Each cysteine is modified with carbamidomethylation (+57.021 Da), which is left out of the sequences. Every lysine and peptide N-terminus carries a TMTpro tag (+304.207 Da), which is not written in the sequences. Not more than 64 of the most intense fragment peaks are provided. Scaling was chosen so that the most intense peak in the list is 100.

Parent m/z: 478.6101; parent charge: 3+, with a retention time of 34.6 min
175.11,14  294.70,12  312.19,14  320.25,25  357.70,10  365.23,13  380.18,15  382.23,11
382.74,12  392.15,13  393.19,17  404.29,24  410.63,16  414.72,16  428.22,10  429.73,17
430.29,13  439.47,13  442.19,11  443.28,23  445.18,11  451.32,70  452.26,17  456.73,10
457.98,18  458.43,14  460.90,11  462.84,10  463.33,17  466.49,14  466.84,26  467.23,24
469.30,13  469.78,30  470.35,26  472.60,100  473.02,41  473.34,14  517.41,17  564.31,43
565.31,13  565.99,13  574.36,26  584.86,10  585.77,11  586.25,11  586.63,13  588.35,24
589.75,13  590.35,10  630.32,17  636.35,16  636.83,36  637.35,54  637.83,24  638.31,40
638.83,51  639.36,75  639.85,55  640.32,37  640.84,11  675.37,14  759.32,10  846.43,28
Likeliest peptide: VLGTGNLYHR
Confidence: confident, 99%
Mods: only the fixed ones; Calculated monoisotopic mass: 1432.8111 Da; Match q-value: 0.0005; From protein: Kinesin-like protein KIF14 (KIF14, Q15058); Residues: 248-257; Protein's organism: Homo sapiens; Precursor neutral mass: 1432.808 Da; Order not shown by the fragments: G5-N6, L7-Y8
Assigned peaks: 472.60 -> precursor-H2O+++, 846.43 -> b6, 574.36 -> b3, 404.29 -> b1, 588.35 -> y4, 630.32 -> b9++, 517.41 -> b2, 380.18 -> y6++, 312.19 -> y2, 675.37 -> b4, 175.11 -> y1, 759.32 -> y6

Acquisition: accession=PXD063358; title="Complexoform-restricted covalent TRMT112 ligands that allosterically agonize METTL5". The analysed material came from Homo sapiens. Sample conditions: strain: Ramos; material: cells; extract: streptavidin enrichment of probe-labelled proteins (protein-directed ABPP); method: TMT multiplex, MS3, Orbitrap; multiplexed conditions: DMSO or competitors FWG-1A, FWG-1B, FWG-2A, FWG-2B (50 µM, 3 h) followed by alkyne probes FWG-3A, FWG-3B, FWG-4A, FWG-4B (10 µM, 1 h); fraction: 10. The protease used was trypsin. Ions fragmented via CID. Fragment m/z values are accurate only to about 0.5.